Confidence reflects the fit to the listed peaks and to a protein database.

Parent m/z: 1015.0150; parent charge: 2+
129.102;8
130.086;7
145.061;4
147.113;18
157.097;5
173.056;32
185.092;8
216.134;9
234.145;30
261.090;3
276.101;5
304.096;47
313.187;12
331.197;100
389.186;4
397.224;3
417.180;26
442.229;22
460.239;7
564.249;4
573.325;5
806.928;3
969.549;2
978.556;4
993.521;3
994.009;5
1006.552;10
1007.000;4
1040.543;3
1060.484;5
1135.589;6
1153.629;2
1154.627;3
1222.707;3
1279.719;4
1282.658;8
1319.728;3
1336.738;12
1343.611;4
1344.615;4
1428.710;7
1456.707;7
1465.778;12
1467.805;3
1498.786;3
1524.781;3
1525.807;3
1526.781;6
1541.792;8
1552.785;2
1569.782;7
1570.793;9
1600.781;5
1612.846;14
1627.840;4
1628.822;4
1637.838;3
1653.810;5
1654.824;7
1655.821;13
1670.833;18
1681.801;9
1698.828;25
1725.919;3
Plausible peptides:
- (+43.01)-EMLFEGGPRPWILEPSK (0.99)
Modified residues: carbamylation on the N-terminus; Molecular formula: C93H141N23O26S; Precursor error: +0.8 ppm; Backbone bonds with an ion: 13 of 16; Protein's organism: Homo sapiens; Precursor neutral mass: 2028.015 Da
Assigned peaks:
- 129.102: y1-H2O
- 130.086: y1-NH3
- 145.061: a1
- 147.113: y1
- 157.097: internal-PS-CO
- 173.056: b1
- 185.092: internal-PS
- 216.134: y2-H2O
- 234.145: y2
- 276.101: a2
- 304.096: b2
- 313.187: y3-H2O
- 331.197: y3
- 389.186: a3
- 397.224: internal-PWI
- 417.180: b3
- 442.229: y4-H2O
- 460.239: y4
- 564.249: b4
- 573.325: y5
- 806.928: y14 2+
- 1060.484: b9
- 1279.719: y11
- 1336.738: y12
- 1343.611: b11
- 1344.615: b11 isotope
- 1428.710: a12
- 1456.707: b12
- 1465.778: y13
- 1541.792: a13
- 1569.782: b13
- 1570.793: b13 isotope
- 1612.846: y14
- 1670.833: a14
- 1681.801: b14-NH3
- 1698.828: b14
- 1725.919: y15

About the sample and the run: Taxonomy: Homo sapiens. Recorded for this sample: clinical group: histologically normal; time: adult; material: monocytes; extract: basic reversed-phase peptide fractionation; method: basic reversed-phase fractionation, LTQ Orbitrap Elite; fraction: 17. The digestion used trypsin. The technique used to fragment the peptides was HCD.